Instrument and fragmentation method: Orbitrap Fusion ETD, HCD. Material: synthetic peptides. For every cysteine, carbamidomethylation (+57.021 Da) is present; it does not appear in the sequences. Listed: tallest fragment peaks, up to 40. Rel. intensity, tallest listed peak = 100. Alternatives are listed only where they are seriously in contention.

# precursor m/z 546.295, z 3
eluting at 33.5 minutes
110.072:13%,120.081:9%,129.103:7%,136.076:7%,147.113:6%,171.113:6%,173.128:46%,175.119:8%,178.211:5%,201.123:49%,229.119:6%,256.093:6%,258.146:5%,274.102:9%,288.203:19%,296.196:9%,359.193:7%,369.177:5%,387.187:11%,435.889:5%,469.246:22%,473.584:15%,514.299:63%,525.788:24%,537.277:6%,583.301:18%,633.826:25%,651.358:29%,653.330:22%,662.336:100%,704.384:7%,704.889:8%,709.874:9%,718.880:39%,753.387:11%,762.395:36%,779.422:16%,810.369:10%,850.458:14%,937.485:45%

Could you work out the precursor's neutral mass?
1635.863 Da, which is the difference m/z − 1.00728 multiplied by 3.

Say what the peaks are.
[(175.12, "y1 +R"), (288.20, "y2 +L"), (514.30, "y4 +PE"), (651.36, "y5 +H"), (779.42, "y6 +Q"), (850.46, "y7 +A"), (937.49, "y8 +S"), (469.25, "y8++"), (525.79, "y9++ +I"), (583.30, "y10++ +D"), (633.83, "y11++ +T"), (662.34, "y12++ +G"), (718.88, "y13++ +I"), (762.40, "y14++ +S"), (201.12, "b2 +LS"), (653.33, "y12-H2O++"), (709.87, "y13-H2O++"), (753.39, "y14-H2O++"), (296.20, "b3-H2O"), (173.13, "a2"), (171.11, "IG internal"), (229.12, "DI internal"), (256.09, "GTD-H2O internal"), (258.15, "SIG internal"), (274.10, "GTD internal"), (359.19, "SIGT internal"), (387.19, "IGTD internal"), (110.07, "H immonium")]

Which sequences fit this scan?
{"LSIGTDISAQHPELR": "99%"}